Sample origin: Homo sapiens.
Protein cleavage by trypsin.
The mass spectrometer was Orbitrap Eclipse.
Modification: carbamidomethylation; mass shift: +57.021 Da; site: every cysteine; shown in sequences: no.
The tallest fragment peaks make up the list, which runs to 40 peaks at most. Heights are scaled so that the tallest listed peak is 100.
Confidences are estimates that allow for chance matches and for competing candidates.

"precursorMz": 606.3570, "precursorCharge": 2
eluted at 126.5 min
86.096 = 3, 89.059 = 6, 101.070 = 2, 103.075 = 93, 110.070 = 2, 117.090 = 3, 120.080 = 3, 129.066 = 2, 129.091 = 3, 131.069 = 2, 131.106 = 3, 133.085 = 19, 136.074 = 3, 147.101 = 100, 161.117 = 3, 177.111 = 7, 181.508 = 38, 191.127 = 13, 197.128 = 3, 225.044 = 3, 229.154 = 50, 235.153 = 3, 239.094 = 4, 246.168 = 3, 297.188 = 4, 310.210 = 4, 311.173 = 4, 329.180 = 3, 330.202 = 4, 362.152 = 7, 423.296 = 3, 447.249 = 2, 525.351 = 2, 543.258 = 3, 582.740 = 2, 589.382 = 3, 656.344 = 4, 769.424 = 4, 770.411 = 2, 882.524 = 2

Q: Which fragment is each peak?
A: 229.15: y2 +PL, 330.20: y3 +T, 329.18: b3 +ISQ, 656.34: b6 +MPV, 769.42: b7 +I, 882.52: b8 +L, 311.17: b3-H2O, 86.10: L/I immonium, 101.07: Q immonium

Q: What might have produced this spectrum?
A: ISQMPVILTPL
ID confidence: confident, 99%